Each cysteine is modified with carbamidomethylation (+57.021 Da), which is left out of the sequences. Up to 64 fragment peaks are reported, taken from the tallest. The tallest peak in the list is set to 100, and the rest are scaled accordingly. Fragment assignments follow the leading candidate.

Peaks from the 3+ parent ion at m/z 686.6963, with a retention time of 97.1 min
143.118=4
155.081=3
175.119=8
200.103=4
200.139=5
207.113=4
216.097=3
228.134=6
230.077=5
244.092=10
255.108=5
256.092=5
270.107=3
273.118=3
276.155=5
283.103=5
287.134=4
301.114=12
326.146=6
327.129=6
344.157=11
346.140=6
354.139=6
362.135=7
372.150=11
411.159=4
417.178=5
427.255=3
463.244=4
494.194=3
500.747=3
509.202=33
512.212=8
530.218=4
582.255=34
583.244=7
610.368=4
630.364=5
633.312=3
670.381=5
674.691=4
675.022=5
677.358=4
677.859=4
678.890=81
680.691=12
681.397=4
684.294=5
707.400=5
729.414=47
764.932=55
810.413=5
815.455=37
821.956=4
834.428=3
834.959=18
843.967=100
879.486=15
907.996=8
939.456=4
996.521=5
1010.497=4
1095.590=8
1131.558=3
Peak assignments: [(175.119, "y(1) +R"), (630.364, "y(12)++"), (678.890, "y(13)++ +P"), (729.414, "y(14)++ +T"), (764.932, "y(15)++ +A"), (815.455, "y(16)++ +T"), (843.967, "y(17)++ +G"), (879.486, "y(18)++ +A"), (907.996, "y(19)++ +G"), (244.092, "b(3) +AGD"), (301.114, "b(4) +G"), (372.150, "b(5) +A"), (530.218, "b(7) +GT"), (670.381, "y(13)-NH3++"), (834.959, "y(17)-H2O++"), (283.103, "b(4)-H2O"), (354.139, "b(5)-H2O"), (411.159, "b(6)-H2O"), (512.212, "b(7)-H2O"), (583.244, "b(8)-H2O"), (684.294, "b(9)-H2O"), (216.097, "a(3)"), (273.118, "a(4)"), (344.157, "a(5)"), (680.691, "parent-H2O+++"), (230.077, "internal-GDG"), (287.134, "internal-GAGT")]
Proposed sequence: AGDGAGTATPPVARPTPPTAPR
Confidence: 0.90
Alternatives: n/a
Modified residues: none
Calculated mass: 2057.0654 Da
Backbone bonds with an ion: 9 of 21
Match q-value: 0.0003
Observed mass: 2057.067 Da
Stretches of unproven order: A1-D3, P11-P21

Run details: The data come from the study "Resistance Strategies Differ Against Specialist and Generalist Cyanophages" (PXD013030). Conditions of this sample: organism: Synechococcus; treatment: cyanophage infection. Digestion protease: trypsin. The instrument in this experiment was Q Exactive; ions were fragmented by HCD.